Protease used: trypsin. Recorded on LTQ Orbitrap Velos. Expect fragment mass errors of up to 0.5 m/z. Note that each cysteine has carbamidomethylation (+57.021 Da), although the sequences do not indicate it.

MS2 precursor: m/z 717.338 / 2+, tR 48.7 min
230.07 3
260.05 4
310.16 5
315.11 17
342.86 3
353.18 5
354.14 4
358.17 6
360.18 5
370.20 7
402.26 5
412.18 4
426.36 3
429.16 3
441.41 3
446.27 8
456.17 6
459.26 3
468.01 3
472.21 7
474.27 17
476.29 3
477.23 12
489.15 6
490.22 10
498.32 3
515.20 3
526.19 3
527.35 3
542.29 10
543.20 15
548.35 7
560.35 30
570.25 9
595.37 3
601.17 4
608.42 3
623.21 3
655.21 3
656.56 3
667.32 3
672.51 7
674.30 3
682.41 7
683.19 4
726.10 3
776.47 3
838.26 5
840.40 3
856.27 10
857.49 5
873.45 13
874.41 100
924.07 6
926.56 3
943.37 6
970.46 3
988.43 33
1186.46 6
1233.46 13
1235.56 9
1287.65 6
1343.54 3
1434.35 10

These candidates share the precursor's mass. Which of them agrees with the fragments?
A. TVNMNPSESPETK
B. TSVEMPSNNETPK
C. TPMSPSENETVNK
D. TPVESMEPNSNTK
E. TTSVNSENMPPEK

Answer: A

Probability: 0.99
Peak assignments:
| m/z | ion |
|---|---|
| 230.07 | y2-H2O |
| 315.11 | b3 |
| 360.18 | y3-NH3 |
| 429.16 | b4-NH3 |
| 446.27 | b4 |
| 456.17 | y4-H2O |
| 474.27 | y4 |
| 542.29 | b5-H2O |
| 543.20 | b5-NH3 |
| 560.35 | b5 |
| 856.27 | b8-NH3 or y8-H2O |
| 873.45 | b8 |
| 874.41 | y8 |
| 943.37 | b9-NH3 |
| 970.46 | y9-H2O |
| 988.43 | y9 |
| 1186.46 | b11 |
| 1233.46 | y11 |
| 1287.65 | b12 |